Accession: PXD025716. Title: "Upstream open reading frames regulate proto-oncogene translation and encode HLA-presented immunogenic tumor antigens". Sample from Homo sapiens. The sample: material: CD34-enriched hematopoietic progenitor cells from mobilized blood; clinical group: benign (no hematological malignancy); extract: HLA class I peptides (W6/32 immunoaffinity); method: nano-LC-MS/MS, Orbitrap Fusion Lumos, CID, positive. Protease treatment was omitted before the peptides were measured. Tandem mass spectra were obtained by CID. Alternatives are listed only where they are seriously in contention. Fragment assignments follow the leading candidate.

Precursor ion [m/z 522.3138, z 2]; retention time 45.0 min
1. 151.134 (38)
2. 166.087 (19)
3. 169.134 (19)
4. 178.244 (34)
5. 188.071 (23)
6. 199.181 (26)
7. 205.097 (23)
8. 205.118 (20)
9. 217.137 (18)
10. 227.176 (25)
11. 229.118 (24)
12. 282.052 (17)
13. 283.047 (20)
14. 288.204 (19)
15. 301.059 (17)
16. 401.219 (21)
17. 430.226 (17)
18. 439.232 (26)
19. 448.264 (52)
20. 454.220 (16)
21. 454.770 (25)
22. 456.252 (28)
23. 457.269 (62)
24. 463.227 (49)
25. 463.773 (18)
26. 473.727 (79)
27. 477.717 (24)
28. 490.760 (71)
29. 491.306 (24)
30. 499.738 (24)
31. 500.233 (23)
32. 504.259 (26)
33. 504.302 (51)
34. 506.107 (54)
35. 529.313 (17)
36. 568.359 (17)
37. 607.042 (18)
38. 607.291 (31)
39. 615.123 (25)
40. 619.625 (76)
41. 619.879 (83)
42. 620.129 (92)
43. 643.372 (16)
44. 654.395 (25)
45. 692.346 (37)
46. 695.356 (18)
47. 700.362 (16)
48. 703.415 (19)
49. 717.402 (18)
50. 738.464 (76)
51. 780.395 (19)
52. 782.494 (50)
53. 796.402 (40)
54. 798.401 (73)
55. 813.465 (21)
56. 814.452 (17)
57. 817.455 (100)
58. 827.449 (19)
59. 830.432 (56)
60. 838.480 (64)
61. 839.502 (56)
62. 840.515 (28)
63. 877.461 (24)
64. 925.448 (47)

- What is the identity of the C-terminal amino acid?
  Valine, symbol V.

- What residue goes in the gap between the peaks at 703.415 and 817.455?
  The gap amounts to 114.040; the matching residue is asparagine (N) at residue mass 114.043.

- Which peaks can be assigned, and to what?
  205.118 y2+ +SV | 703.415 y7+ | 817.455 y8+ +N | 227.176 b2+ +IL | 568.359 b5+ +NAR | 738.464 b7+ +GL | 839.502 b8+ +T | 463.773 b9++ +S | 454.770 b9-H2O++ | 199.181 a2+

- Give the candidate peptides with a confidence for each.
  ILNARGLTSV
Match confidence: confident, 99%
Likely co-fragmented peptide: LMVDHVTEV, charge 2, m/z 521.77; its peaks: 695.356 b6+ | 796.402 b7+ | 798.401 y7+ | 925.448 b8+